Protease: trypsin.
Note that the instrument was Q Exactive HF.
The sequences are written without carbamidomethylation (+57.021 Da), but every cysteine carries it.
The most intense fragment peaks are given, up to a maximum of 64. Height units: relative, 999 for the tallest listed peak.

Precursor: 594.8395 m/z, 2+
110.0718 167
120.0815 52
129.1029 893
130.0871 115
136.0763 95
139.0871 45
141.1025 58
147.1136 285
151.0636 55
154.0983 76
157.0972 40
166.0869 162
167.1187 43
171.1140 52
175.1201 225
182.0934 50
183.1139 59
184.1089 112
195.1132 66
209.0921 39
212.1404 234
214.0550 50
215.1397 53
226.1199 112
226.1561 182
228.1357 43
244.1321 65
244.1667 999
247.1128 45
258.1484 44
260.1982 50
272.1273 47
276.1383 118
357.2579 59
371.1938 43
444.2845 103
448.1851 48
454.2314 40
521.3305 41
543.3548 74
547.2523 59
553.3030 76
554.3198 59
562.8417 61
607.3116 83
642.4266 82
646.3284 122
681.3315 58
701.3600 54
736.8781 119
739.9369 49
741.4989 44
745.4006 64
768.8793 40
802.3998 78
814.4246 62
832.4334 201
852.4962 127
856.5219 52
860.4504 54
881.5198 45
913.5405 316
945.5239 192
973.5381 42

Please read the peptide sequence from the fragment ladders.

With m/z 594.8395 and charge 2+, the precursor has a neutral mass of 1187.664 Da.

Series: y; read from: C-terminus; start: water plus a proton (19.018):
y1 147.1136: +128.0958 = K
y2 244.1667: +97.0531 = P
y3 357.2579: +113.0912 = L/I
y4 444.2845: +87.0266 = S
y5 543.3548: +99.0703 = V
y6 642.4266: +99.0718 = V
y7 741.4989: +99.0723 = V
y8 856.5219: +115.0230 = D
y9 913.5405: +57.0186 = G
From the last y ion up to MH+: 275.13 = a mass that would fit F + Q, or K + M(+15.99)

b ladder, read from the N-terminal end, beginning with a proton (1.007):
b2 276.1383: +275.1310 = a mass that would fit F + Q, or K + M(+15.99)
b4 448.1851: +172.0468 = a mass that would fit D + G
b5 547.2523: +99.0672 = V
b6 646.3284: +99.0761 = V
b7 745.4006: +99.0722 = V
b8 832.4334: +87.0328 = S
b9 945.5239: +113.0905 = L/I
The whole peptide (MH+ - H2O) lies 225.14 above the last b ion, matching a mass that would fit K + P

From these steps alone: (275.1310 Da)GDVVVSLPK. Mass does not tell L from I, so L stands for either.

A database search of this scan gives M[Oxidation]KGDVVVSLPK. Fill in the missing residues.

275.1310 Da is M[Oxidation]K, whose residues add up to 275.130.
Its calculated mass is 1187.658 Da, and the precursor gives 1187.664.

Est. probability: 99%
Marked peaks:
129.10: y1-H2O
130.09: y1-NH3
147.11: y1
212.14: b2-CH4SO
226.16: y2-H2O
244.17: y2
272.13: int GDV
276.14: b2
357.26: y3
371.19: int GDVV
444.28: y4
448.19: b4
521.33: y10++
543.35: y5
547.25: b5
562.84: precursor-CH4SO++
642.43: y6
646.33: b6
741.50: y7
745.40: b7
814.42: b8-H2O
832.43: b8
856.52: y8
881.52: b9-CH4SO
913.54: y9
945.52: b9